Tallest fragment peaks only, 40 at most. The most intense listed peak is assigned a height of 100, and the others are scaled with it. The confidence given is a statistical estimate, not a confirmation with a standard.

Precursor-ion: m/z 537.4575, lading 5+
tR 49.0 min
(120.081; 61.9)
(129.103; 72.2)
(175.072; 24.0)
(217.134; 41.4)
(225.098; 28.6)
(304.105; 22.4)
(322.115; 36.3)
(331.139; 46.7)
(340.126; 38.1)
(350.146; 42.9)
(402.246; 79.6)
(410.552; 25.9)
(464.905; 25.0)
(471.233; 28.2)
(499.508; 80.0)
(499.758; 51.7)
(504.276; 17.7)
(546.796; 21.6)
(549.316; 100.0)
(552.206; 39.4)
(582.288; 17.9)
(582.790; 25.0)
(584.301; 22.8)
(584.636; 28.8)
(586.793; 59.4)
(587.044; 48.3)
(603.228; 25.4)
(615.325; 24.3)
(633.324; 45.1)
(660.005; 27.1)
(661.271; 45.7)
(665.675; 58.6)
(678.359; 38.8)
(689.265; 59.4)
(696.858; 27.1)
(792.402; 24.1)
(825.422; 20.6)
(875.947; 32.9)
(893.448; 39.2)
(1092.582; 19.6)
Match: DSHPDHPFTKEYHAKTNEFNRL, probability 0.99
Modifications: none; Molecular formula: C119H171N35O37; Precursor error: -2.4 ppm; Bonds covered: 14 of 21; From protein: Coatomer subunit epsilon (LOC113503389, A0A7E5WLW0); Location: 271-292; Order not fixed by the main ion series: D1-H3, P4-D5, K10-E11, A14-K15, N20-L22
Explained peaks:
mz,ion
120.081,F immonium
175.072,a2
225.098,SH internal
322.115,b3-H2O
340.126,b3
350.146,HPD internal
402.246,y3
410.552,y10(3+)
464.905,y11(3+)
546.796,y9(2+)
549.316,y4
552.206,b5
584.301,y14(3+)
584.636,y14(3+) M+1
615.325,y10(2+)
633.324,y15(3+)
661.271,a6
665.675,y16(3+)
678.359,y5
689.265,b6
696.858,y11(2+)
792.402,y6
825.422,y13(2+)
875.947,y14(2+)
893.448,y7
1092.582,y9

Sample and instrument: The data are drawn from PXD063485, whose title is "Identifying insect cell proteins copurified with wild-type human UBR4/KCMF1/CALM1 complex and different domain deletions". Sample from Trichoplusia ni. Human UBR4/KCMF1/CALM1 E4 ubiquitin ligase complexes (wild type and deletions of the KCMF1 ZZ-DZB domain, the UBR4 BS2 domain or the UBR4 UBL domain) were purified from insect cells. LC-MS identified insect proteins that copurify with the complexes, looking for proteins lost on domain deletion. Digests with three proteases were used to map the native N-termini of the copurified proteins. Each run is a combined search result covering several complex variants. Experimental condition: strain: High Five cells; material: purified recombinant human UBR4/KCMF1/CALM1 complex with copurified insect proteins; extract: HisTrap affinity and size-exclusion purification. Enzymatic digestion was performed using Asp-N. Fragmentation by HCD; spectra measured on Orbitrap Exploris 480.